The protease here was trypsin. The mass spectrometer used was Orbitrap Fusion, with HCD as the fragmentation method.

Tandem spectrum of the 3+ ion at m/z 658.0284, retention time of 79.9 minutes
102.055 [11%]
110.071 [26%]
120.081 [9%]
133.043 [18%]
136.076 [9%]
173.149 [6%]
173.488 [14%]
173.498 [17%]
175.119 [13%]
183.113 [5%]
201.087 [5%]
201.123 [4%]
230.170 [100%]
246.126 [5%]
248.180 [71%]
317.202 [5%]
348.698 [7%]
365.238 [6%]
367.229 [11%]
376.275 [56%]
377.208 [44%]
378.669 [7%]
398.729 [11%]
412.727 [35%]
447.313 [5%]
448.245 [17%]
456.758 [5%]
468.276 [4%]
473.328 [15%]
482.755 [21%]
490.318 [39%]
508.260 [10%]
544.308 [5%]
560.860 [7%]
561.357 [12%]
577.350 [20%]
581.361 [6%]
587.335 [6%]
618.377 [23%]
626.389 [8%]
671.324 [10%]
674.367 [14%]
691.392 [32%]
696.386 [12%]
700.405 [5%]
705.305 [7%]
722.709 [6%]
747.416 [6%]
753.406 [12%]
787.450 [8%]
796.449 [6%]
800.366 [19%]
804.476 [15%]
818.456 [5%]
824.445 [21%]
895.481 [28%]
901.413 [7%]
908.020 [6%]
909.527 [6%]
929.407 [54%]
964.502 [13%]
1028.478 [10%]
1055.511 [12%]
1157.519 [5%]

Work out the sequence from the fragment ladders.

Precursor record: m/z 658.0284 | charge 3+ | neutral mass 1971.063 Da.

The y series goes from the C-terminus, and its starting value is water plus a proton (19.018):
y1 376.275: +357.257 = K(+229.16)
y2 490.318: +114.043 = N
y3 577.350: +87.032 = S
y4 691.392: +114.042 = N
y5 804.476: +113.084 = L/I
Intact peptide (MH+) less the final y ion: 1167.59 = a gap that this step does not resolve

b series read N-terminus first; origin at a proton (1.007):
b1 367.229: +366.222 = H with the terminal +229.16
b2 468.276: +101.047 = T
b3 581.361: +113.085 = L/I
b4 696.386: +115.025 = D
b5 753.406: +57.020 = G
b6 824.445: +71.039 = A
b7 895.481: +71.036 = A
b8 1055.511: +160.030 = C(+57.02)

From b 1055.511, y 804.476 and the neutral mass: 113.09 = L/I

Peptide matched to the spectrum: (tmt)-HTLDGAAC(cam)LLNSNK(tmt), computed mass 1971.061 Da. The mass differences alone cannot distinguish L from I.

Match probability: 0.99
Fragment matches:
mz,ion
230.170,tag ion
376.275,y1
377.208,b5++
490.318,y2
412.727,b6++
691.392,y4
895.481,b7
110.071,immonium H
824.445,b6
577.350,y3
133.043,immonium C(cam)
448.245,b7++
804.476,y5
674.367,y4-NH3
696.386,b4
753.406,b5
1055.511,b8
367.229,b1
787.450,y5-NH3
348.698,b4++
796.449,a6
581.361,b3
468.276,b2
Probably mixed in: (tmt)-YDYEEVEAEGANK(tmt) (3+, m/z 659.00): b2 508.260, y3 561.357, y4 618.377, b3 671.324, y5 747.416, b4 800.366, y6 818.456, b5 929.407, b6 1028.478, b7 1157.519